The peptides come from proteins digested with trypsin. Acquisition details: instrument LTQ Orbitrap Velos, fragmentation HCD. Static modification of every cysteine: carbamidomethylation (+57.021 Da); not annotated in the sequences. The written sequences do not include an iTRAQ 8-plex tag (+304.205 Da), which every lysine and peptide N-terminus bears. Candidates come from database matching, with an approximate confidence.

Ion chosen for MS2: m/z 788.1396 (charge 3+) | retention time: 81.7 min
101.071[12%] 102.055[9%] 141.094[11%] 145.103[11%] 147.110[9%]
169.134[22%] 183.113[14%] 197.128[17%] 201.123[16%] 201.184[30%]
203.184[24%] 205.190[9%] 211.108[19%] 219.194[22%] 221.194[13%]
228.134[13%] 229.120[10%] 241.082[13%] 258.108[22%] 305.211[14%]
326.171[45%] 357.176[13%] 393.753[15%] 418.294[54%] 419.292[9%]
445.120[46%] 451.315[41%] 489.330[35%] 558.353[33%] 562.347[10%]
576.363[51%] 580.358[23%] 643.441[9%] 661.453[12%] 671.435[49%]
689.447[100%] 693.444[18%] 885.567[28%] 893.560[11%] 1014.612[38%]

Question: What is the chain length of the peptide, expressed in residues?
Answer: The peptide is 16 residues long.

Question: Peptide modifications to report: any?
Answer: No reportable modification.

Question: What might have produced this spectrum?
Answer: IASLPVEVQEVSLLEK - very high

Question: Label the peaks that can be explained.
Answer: 101.071 Q immonium | 102.055 E immonium | 169.134 internal PV-CO | 183.113 internal SL-H2O | 197.128 internal PV | 201.123 internal SL | 211.108 internal VE-H2O | 228.134 internal VQ | 229.120 internal VE | 258.108 internal QE | 305.211 whole tag | 326.171 internal PVE | 357.176 internal EVQ | 418.294 b1 | 419.292 b1 M+1 | 451.315 y1 | 489.330 b2 | 558.353 b3-H2O | 562.347 y2-H2O | 576.363 b3 | 580.358 y2 | 661.453 a4 | 671.435 b4-H2O | 689.447 b4 | 693.444 y3 | 885.567 b6 | 893.560 y5 | 1014.612 b7

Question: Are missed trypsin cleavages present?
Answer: None.

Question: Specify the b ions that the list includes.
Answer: b1, b2, b3, b4, b6 and b7.

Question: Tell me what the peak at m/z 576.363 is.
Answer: Ion: b3. m/z: 576.363. Corresponds to the first 3 residues (IAS), charge 1+.

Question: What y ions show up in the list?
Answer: y1, y2, y3 and y5.